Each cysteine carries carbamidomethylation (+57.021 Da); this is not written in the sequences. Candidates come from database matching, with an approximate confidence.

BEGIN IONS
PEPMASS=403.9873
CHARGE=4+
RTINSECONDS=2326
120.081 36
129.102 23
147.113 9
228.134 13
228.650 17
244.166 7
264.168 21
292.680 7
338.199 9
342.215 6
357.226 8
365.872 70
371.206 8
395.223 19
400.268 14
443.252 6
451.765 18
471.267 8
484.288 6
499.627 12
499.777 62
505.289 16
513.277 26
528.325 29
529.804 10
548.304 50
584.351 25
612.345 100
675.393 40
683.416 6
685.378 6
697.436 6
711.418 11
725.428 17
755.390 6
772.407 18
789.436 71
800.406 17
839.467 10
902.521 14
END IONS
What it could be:
1. VDRLAGVINFQRPK | very strong, 99%
Modifications: none | Monoisotopic mass: 1611.9209 Da | Matched intensity: 60% | Backbone bonds with an ion: 12 of 13 | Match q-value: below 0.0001 | From protein: 26S proteasome non-ATPase regulatory subunit 12 (Psmd12, Q9D8W5) | Location: 406-419 | Species: Mus musculus | Precursor neutral mass: 1611.920 Da | Order not shown by the fragments: D2-R3
Peak annotations: 120.081 immonium F, 129.102 y1-H2O, 147.113 y1, 228.134 internal IN, 244.166 y2, 338.199 y5^2, 371.206 b3, 395.223 y6^2, 400.268 y3, 443.252 y7-NH3^2, 451.765 y7^2, 484.288 b4, 505.289 y13^3, 528.325 y4, 529.804 y9^2, 584.351 a6, 612.345 b6, 675.393 y5, 683.416 a7, 685.378 b12^2, 711.418 b7, 772.407 y6-NH3, 789.436 y6, 902.521 y7

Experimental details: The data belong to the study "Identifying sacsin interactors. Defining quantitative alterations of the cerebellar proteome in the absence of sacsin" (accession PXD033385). Species listed for the study: Homo sapiens and Mus musculus. Conditions of this sample: strain: C57BL/6; material: cerebellum; genotype: wild type; extract: whole tissue lysate (8 M urea); method: Orbitrap Exploris 480. Cleavage enzyme: trypsin. MS2 fragmentation method: HCD.